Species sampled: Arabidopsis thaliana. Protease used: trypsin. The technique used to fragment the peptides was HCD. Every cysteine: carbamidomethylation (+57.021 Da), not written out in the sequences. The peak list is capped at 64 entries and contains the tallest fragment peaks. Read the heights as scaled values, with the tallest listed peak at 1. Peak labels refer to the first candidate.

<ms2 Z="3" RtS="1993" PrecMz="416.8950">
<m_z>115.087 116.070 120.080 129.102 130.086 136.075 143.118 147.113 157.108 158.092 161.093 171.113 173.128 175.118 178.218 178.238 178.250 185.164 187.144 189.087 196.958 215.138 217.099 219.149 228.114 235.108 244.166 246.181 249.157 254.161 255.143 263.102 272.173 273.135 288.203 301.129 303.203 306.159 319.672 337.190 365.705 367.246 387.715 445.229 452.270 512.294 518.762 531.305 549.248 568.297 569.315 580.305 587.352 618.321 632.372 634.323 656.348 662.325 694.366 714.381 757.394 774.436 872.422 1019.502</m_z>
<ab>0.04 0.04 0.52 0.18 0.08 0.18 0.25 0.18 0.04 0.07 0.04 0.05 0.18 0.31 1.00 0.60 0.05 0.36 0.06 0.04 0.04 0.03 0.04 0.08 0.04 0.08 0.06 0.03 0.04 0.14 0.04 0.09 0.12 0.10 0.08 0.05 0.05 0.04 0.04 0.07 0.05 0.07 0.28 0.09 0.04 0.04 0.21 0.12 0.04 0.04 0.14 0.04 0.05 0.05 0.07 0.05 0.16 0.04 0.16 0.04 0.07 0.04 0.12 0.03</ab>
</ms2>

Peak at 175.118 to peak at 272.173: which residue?
The match is proline (P): gap 97.055, residue mass 97.053.

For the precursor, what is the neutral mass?
Take the m/z, subtract 1.00728, multiply what remains by 3, and you get 1247.663 Da.

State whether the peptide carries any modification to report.
No, none.

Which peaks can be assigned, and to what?
175.12,y1 +R
272.17,y2 +P
337.19,y6^2
387.72,y7^2 +T
445.23,y8^2 +D
518.76,y9^2 +F
568.30,y10^2 +V
157.11,y1-H2O
158.09,y1-NH3
254.16,y2-H2O
255.14,y2-NH3
512.29,y4-NH3
569.32,y5-NH3
656.35,y6-NH3
757.39,y7-NH3
872.42,y8-NH3
1019.50,y9-NH3
185.16,a2
120.08,immonium F

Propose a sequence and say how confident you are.
IVFDTSGTRPR
Certainty: 0.99

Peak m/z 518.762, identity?
The signal at m/z 518.762 is annotated y9^2: the last 9 residues (FDTSGTRPR), charge 2+.

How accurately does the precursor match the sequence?
With a calculated m/z of 416.8947, the error comes to +0.7 ppm.